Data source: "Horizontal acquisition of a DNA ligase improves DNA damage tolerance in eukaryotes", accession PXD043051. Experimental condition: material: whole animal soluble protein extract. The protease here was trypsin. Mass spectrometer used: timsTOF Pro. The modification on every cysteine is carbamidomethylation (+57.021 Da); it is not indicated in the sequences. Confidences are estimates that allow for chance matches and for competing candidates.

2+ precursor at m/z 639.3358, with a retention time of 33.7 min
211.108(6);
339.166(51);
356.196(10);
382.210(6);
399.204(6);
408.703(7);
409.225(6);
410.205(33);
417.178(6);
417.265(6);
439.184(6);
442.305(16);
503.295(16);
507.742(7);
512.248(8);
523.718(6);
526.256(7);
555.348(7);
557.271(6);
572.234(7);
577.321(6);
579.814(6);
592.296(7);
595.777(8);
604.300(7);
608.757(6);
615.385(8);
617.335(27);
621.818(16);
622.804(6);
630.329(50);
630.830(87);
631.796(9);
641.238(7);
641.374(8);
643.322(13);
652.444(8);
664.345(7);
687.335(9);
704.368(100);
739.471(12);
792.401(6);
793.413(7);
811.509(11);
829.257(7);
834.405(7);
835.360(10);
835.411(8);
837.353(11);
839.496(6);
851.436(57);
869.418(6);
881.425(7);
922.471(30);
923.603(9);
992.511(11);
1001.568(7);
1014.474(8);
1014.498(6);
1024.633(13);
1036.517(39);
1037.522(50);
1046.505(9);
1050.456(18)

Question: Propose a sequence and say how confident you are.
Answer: QLNAFSNSQLR - 99%

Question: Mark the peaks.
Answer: b3-NH3 339.17; b3 356.20; b4-NH3 410.21; y4 503.30; b5-NH3 557.27; y5 617.34; parent-H2O^2 630.33; b6-H2O 643.32; y6-NH3 687.34; y6 704.37; y7-NH3 834.41; y7 851.44; y8 922.47; y9 1036.52; y9 iso1 1037.52

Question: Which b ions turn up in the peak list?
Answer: b3.

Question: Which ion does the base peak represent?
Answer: m/z 704.368 is labelled y6, which refers to the last 6 residues (SNSQLR), charge 1+.

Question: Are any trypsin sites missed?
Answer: Zero missed sites.